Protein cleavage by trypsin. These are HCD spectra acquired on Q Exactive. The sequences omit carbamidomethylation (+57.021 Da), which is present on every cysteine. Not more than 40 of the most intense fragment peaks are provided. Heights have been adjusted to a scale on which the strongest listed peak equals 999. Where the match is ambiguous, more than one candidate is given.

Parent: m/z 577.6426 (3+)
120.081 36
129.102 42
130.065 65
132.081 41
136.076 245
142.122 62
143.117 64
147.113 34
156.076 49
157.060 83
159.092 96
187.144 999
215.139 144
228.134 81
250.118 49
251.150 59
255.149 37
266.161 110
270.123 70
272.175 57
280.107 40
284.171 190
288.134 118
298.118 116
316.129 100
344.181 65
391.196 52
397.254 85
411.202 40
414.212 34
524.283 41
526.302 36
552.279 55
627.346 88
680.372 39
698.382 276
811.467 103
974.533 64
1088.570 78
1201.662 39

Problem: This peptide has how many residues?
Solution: 14 residues long.

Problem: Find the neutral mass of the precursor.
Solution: The neutral mass is 1729.906 Da, from (m/z − 1.00728) × 3.

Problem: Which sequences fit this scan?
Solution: TIEWLNYIATELHK
Estimated probability: 99%

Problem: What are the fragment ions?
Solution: y1-H2O+ at 129.10 | Imm-Y at 136.08 | y1+ at 147.11 | Imm-W at 159.09 | a2+ at 187.14 | b2+ at 215.14 | int LN at 228.13 | int LH at 251.15 | y2-H2O+ at 266.16 | y2+ at 284.17 | int EW-CO at 288.13 | int EW-H2O at 298.12 | int EW at 316.13 | b3+ at 344.18 | int LNY at 391.20 | y3+ at 397.25 | int WLN at 414.21 | y4+ at 526.30 | y5+ at 627.35 | y6-H2O+ at 680.37 | y6+ at 698.38 | y7+ at 811.47 | y8+ at 974.53 | y9+ at 1088.57 | y10+ at 1201.66

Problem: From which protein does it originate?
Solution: Glutathione S-transferase GstA (gstA, P0A9D3), residues 94 to 107.

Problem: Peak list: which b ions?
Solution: b2 and b3.

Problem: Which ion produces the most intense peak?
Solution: What appears at m/z 187.144 is a2+, namely the first 2 residues (TI), charge 1+, minus CO.

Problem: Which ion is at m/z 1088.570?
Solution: m/z 1088.570 is identified as y9+, representing the last 9 residues (NYIATELHK), charge 1+.